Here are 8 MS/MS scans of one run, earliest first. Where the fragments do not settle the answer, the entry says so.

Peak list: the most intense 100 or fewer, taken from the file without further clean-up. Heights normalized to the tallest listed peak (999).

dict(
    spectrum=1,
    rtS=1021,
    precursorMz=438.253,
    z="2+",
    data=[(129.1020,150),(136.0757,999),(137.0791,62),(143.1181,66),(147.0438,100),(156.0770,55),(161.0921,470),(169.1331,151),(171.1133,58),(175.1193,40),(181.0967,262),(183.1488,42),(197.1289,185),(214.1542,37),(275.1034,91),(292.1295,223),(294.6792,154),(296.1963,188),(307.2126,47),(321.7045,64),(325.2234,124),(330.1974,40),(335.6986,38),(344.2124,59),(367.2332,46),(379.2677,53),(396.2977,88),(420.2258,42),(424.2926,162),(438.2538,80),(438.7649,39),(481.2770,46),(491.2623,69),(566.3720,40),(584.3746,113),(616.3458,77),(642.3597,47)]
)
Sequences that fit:
  YQKPVVAA | 95%
Protein: Peroxisomal bifunctional enzyme (Ehhadh, Q9DBM2)
Observed mass: 874.491 Da
Annotated peaks:
imm Y: 136.0757
imm Y isotope: 137.0791
int VA-CO: 143.1181
y2: 161.0921
int PV-CO: 169.1331
int VA: 171.1133
int PV: 197.1289
b2-NH3: 275.1034
b2: 292.1295
int PVV: 296.1963
int KPV: 325.2234
int PVVA: 367.2332
b3: 420.2258
int KPVV: 424.2926
precursor^2: 438.2538
y6: 584.3746
b5: 616.3458

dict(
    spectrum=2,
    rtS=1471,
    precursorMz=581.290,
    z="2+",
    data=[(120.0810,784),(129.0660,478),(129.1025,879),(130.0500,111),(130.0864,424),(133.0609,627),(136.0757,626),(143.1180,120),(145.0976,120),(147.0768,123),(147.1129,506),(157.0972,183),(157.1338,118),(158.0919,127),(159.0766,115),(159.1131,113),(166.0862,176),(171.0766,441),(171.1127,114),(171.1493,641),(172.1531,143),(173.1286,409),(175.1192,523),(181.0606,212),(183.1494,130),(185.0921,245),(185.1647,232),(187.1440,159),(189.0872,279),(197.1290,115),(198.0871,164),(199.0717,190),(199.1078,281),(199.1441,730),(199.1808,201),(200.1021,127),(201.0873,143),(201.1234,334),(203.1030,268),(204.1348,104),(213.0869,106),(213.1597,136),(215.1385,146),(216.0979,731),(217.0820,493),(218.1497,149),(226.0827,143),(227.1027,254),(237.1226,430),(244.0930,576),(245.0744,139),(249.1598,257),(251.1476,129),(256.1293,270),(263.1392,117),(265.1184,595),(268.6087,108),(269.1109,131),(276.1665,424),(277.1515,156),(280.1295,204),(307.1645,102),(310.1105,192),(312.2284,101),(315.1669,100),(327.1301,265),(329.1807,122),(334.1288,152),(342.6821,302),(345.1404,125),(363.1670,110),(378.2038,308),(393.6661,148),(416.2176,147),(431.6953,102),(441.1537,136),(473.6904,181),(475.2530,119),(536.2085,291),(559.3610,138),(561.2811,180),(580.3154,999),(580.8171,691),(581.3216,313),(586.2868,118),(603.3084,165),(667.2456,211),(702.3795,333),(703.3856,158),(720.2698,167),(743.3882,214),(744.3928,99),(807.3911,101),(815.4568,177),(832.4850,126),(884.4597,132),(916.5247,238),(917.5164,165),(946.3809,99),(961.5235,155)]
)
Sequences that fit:
  SPAVVM(+15.99)PTMGR | 35%
Observed mass: 1160.565 Da
Annotated peaks:
a2: 157.0972
y1-NH3: 158.0919
y1: 175.1192
b2: 185.0921
b3: 256.1293
y5: 561.2811
y7-CH4SO: 743.3882
y7-CH4SO isotope: 744.3928
y7: 807.3911

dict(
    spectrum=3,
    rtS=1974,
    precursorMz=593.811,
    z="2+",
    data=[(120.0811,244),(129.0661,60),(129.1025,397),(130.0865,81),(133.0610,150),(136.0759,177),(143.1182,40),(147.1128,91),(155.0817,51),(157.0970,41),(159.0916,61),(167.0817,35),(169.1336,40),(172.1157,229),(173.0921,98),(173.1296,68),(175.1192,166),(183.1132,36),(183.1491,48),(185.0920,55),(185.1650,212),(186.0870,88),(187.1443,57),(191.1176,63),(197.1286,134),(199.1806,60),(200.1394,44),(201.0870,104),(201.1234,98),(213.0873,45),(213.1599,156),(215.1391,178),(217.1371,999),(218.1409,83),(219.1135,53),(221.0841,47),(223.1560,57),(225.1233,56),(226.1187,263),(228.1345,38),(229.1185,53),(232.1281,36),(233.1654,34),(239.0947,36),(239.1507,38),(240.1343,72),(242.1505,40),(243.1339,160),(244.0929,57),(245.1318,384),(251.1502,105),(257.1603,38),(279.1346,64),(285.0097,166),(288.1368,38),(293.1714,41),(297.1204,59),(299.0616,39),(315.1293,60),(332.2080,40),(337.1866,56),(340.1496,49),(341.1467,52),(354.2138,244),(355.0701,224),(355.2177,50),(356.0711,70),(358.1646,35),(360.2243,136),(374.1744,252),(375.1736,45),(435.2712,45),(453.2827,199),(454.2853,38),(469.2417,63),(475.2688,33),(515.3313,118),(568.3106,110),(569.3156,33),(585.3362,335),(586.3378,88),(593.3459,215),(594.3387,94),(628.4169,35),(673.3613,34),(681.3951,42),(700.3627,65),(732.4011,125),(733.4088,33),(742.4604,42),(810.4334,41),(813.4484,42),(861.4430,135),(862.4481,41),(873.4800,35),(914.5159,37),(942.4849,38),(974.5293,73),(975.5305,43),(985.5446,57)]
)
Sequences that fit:
  MLEIDPQKVN | 99%
Protein: Acetyl-CoA acetyltransferase, mitochondrial (Acat1, Q8QZT1)
Observed mass: 1185.607 Da
Annotated peaks:
y1: 133.0610
a2: 217.1371
a2 isotope: 218.1409
y2: 232.1281
b2: 245.1318
y5^2: 293.1714
int DPQ: 341.1467
int PQK: 354.2138
int PQK isotope: 355.2177
y3: 360.2243
b3: 374.1744
int PQKV: 453.2827
int PQKV isotope: 454.2853
int DPQK: 469.2417
y5-NH3: 568.3106
y5-NH3 isotope: 569.3156
y5: 585.3362
y5 isotope: 586.3378
y6: 700.3627
y7: 813.4484
y8: 942.4849

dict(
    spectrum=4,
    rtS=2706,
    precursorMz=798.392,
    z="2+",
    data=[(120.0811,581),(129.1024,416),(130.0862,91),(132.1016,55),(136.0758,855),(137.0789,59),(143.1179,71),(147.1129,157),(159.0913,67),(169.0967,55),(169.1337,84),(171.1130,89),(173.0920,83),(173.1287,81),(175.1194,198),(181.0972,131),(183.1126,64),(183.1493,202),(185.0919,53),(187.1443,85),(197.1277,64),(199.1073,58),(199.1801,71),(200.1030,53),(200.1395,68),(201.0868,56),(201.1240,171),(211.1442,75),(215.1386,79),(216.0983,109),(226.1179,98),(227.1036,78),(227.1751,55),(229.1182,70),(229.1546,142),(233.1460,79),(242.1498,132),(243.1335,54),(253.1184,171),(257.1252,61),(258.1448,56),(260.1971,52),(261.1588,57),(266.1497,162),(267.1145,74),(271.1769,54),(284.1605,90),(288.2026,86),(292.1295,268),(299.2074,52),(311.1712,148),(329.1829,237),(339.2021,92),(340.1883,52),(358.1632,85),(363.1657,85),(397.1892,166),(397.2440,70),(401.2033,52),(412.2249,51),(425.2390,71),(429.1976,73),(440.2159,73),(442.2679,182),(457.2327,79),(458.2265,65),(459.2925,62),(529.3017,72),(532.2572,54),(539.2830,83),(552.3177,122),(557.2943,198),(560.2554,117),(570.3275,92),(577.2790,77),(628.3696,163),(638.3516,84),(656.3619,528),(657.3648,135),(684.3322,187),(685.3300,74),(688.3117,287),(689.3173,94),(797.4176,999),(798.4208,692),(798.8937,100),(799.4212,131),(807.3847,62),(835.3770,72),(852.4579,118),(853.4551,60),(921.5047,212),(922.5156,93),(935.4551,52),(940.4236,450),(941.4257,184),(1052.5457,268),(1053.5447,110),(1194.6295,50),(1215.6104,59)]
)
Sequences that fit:
  KAEEVVPPAMYQFS | 99%
Protein: MICOS complex subunit MIC13 (Micos13, Q8R404)
Observed mass: 1594.769 Da
Annotated peaks:
imm F: 120.0811
imm Y: 136.0758
imm Y isotope: 137.0789
b2-NH3: 183.1126
b2: 200.1395
y2: 253.1184
int PPA: 266.1497
b3-H2O: 311.1712
b3: 329.1829
int EEV: 358.1632
y3-H2O: 363.1657
int PPAM: 397.1892
int EVVP: 425.2390
int AEEV: 429.1976
b4-H2O: 440.2159
int EEVV: 457.2327
b4: 458.2265
a5: 529.3017
b5-H2O: 539.2830
b5: 557.2943
int PPAMY: 560.2554
a6: 628.3696
b6-H2O: 638.3516
b6: 656.3619
b6 isotope: 657.3648
int PPAMYQ: 688.3117
int PPAMYQ isotope: 689.3173
b9: 921.5047
b9 isotope: 922.5156
y8: 940.4236
y8 isotope: 941.4257
b10: 1052.5457
b10 isotope: 1053.5447
b11: 1215.6104

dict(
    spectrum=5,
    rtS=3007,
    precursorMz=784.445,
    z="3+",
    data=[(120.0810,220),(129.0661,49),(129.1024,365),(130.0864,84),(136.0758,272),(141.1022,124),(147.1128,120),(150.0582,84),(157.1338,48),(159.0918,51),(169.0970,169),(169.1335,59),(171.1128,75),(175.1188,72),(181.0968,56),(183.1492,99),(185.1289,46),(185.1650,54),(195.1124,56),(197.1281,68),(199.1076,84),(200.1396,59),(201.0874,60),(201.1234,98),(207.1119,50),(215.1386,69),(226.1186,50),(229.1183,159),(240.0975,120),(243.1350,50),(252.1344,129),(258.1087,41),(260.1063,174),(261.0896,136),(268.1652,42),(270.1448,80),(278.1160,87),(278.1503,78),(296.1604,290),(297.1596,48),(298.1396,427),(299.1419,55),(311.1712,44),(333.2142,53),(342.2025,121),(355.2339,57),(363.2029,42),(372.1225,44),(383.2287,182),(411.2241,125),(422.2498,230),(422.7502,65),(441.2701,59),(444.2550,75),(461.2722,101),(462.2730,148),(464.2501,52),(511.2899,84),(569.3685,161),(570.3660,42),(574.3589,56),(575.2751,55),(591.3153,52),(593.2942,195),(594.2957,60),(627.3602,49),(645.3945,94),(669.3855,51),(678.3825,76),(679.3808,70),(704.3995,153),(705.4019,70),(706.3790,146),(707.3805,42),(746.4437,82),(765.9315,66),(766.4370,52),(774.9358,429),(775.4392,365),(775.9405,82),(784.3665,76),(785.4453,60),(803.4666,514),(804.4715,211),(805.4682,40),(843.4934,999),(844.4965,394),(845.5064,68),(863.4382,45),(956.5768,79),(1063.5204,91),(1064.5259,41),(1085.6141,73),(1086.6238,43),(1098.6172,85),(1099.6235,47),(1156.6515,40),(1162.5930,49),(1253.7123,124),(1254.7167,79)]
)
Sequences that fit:
  YAKVELVPPTPAEIPTAIQSVK | 99%
Protein: ATP synthase F(0) complex subunit g, mitochondrial (Atp5mg, Q9CPQ8)
Observed mass: 2350.313 Da
Annotated peaks:
y1-H2O: 129.1024
y1-NH3: 130.0864
imm Y: 136.0758
int PA-CO: 141.1022
y1: 147.1128
int AI-CO: 157.1338
int PA: 169.0970
int VP-CO: 169.1335
int PT-CO: 171.1128
int PT-H2O: 181.0968
int AI: 185.1289
int PP: 195.1124
int VP: 197.1281
int PT: 199.1076
int AK: 200.1396
int AE: 201.0874
int VE-CO: 201.1234
a2: 207.1119
int EL-CO: 215.1386
int VE: 229.1183
int EL: 243.1350
int TPA-H2O: 252.1344
int TPA: 270.1448
b5^2: 296.1604
int PAE: 298.1396
int PAE isotope: 299.1419
y3: 333.2142
int VEL: 342.2025
b3: 363.2029
int IPTA: 383.2287
int PAEI: 411.2241
y8^2: 422.2498
y8^2 isotope: 422.7502
int VELV: 441.2701
b4-H2O: 444.2550
y4: 461.2722
b4: 462.2730
int PPTPA: 464.2501
int PTAIQ: 511.2899
y5: 574.3589
b5: 591.3153
int PPTPAE: 593.2942
int PPTPAE isotope: 594.2957
y12^2: 627.3602
y6: 645.3945
b6: 704.3995
b6 isotope: 705.4019
y7: 746.4437
y15-H2O^2: 765.9315
y15-H2O^2 isotope: 766.4370
y15^2: 774.9358
y15^2 isotope: 775.4392
y15^2 2nd isotope: 775.9405
b7: 803.4666
b7 isotope: 804.4715
b7 2nd isotope: 805.4682
y8: 843.4934
y8 isotope: 844.4965
y8 2nd isotope: 845.5064
y9: 956.5768
y10: 1085.6141
y10 isotope: 1086.6238
b10: 1098.6172
b10 isotope: 1099.6235
y11: 1156.6515
y12: 1253.7123
y12 isotope: 1254.7167

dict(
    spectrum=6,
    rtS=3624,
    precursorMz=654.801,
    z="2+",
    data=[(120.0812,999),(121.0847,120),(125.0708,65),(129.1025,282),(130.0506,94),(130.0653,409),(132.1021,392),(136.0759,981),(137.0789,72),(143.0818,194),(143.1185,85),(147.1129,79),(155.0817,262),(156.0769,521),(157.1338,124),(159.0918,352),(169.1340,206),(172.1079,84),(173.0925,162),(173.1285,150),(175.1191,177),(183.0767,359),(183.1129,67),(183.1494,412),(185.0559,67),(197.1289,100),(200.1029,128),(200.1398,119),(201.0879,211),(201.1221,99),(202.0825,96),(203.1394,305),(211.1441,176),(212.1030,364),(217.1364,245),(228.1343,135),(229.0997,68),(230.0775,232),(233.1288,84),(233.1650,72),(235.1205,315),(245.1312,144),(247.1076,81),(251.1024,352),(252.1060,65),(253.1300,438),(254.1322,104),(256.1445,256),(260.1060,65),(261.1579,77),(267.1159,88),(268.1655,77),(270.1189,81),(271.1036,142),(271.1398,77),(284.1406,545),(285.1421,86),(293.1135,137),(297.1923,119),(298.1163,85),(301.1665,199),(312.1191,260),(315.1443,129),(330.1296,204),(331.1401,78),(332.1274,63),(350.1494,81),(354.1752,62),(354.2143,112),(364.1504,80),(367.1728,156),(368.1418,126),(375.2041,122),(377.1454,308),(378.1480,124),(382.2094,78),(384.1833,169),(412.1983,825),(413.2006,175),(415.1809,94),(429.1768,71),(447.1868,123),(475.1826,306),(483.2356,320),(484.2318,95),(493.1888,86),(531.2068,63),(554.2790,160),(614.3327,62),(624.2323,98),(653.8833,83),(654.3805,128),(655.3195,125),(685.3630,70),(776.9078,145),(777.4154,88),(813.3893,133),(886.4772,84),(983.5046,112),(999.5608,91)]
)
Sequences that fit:
  EAEYMPWQAAL | 99%
Protein: Aminopeptidase N (Anpep, P97449)
Observed mass: 1307.587 Da
Annotated peaks:
y1: 132.1021
imm Y: 136.0759
imm Y isotope: 137.0789
imm W: 159.0918
a2: 173.0925
b2-H2O: 183.0767
b2: 201.0879
y2: 203.1394
int QAA: 271.1398
b3-H2O: 312.1191
b3: 330.1296
int AEY: 364.1504
int PWQ: 412.1983
int PWQ isotope: 413.2006
int MPW: 415.1809
b4-H2O: 475.1826
int PWQA: 483.2356
b4: 493.1888
b5: 624.2323
y6: 685.3630

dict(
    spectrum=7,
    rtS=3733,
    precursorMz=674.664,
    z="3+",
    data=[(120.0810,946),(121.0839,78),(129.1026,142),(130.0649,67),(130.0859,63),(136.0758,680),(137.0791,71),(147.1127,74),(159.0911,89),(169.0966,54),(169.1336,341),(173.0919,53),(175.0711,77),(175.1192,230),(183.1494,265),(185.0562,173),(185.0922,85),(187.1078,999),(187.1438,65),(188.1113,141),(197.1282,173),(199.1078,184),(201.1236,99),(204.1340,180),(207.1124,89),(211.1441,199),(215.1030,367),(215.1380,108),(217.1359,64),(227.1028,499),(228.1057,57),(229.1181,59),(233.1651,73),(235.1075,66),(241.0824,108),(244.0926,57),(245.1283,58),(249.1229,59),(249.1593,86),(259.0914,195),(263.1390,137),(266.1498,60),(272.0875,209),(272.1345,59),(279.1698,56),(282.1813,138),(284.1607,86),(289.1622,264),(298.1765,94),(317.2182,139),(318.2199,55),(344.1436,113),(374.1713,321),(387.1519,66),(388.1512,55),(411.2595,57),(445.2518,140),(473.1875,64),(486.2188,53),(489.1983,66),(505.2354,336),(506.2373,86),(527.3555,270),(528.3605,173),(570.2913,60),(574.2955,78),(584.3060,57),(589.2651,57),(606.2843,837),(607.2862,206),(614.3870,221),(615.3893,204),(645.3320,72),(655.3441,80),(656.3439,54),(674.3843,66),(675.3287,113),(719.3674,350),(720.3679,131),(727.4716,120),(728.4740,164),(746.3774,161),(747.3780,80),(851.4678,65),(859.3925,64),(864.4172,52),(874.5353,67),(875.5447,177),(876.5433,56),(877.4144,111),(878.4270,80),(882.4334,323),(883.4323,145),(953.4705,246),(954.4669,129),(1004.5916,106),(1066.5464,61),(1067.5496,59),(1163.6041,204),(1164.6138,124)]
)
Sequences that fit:
  DSSPVPEFPLAYLTSENR | 99%
Protein: Carnitine O-palmitoyltransferase 2, mitochondrial (Cpt2, P52825)
Observed mass: 2020.970 Da
Annotated peaks:
imm F: 120.0810
imm F isotope: 121.0839
imm Y: 136.0758
imm Y isotope: 137.0791
a2: 175.0711
y1: 175.1192
b2-H2O: 185.0562
int SPV-H2O: 266.1498
b3-H2O: 272.0875
y2-NH3: 272.1345
int PLA: 282.1813
int SPV: 284.1607
y2: 289.1622
int PEF: 374.1713
b4: 387.1519
b5: 486.2188
y4: 505.2354
y4 isotope: 506.2373
int PVPEF: 570.2913
int PEFPL: 584.3060
y5-NH3: 589.2651
y5: 606.2843
y5 isotope: 607.2862
int PEFPLA: 655.3441
int PEFPLA isotope: 656.3439
y6: 719.3674
y6 isotope: 720.3679
b8: 859.3925
y7-H2O: 864.4172
y7: 882.4334
y7 isotope: 883.4323
y8: 953.4705
y8 isotope: 954.4669
y9: 1066.5464
y9 isotope: 1067.5496
y10: 1163.6041
y10 isotope: 1164.6138

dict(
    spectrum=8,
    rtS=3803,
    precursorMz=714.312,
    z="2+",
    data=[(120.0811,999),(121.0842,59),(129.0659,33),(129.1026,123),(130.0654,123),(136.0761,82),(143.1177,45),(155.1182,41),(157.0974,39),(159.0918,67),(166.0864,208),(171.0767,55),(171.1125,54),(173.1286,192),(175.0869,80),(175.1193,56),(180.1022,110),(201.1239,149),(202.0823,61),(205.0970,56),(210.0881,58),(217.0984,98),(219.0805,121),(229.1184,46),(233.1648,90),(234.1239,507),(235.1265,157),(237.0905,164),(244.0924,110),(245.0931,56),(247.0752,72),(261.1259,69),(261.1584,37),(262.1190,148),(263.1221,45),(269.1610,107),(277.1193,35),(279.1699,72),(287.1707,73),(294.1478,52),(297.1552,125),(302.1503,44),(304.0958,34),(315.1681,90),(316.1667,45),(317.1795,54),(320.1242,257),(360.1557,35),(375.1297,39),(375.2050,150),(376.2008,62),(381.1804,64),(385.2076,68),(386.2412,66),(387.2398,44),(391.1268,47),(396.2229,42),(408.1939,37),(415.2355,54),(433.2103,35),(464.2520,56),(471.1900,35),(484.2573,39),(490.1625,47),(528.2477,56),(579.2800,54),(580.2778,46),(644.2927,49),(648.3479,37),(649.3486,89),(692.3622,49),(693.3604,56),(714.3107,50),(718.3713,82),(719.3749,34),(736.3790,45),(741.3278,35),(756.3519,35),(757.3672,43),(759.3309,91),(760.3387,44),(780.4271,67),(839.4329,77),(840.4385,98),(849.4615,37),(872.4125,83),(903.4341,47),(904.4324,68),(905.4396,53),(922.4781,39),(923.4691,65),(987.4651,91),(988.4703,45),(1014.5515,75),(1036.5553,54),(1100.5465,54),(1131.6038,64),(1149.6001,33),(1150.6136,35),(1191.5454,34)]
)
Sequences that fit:
  LGVDQMDLFGDMS | 75%
Observed mass: 1426.609 Da
Annotated peaks:
imm F: 120.0811
imm F isotope: 121.0842
a2: 143.1177
b2: 171.1125
y2-H2O: 219.0805
y2: 237.0905
int GDM: 304.0958
int FGD: 320.1242
int MDL: 360.1557
int DQM: 375.1297
b4: 385.2076
y4-H2O: 391.1268
int DLFG: 433.2103
int DQMD: 490.1625
precursor^2: 714.3107
b7-H2O: 741.3278
b7: 759.3309
b7 isotope: 760.3387
b8: 872.4125
b11: 1191.5454

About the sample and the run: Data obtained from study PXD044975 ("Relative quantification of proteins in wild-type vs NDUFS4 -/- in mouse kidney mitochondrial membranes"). Origin (species): Mus musculus. Experimental condition: material: kidney mitochondrial membranes; genotype: wild type; health: healthy; time: age 4-5 weeks. The proteins were cleaved with trypsin. Note that the data were acquired on Q Exactive HF with HCD fragmentation.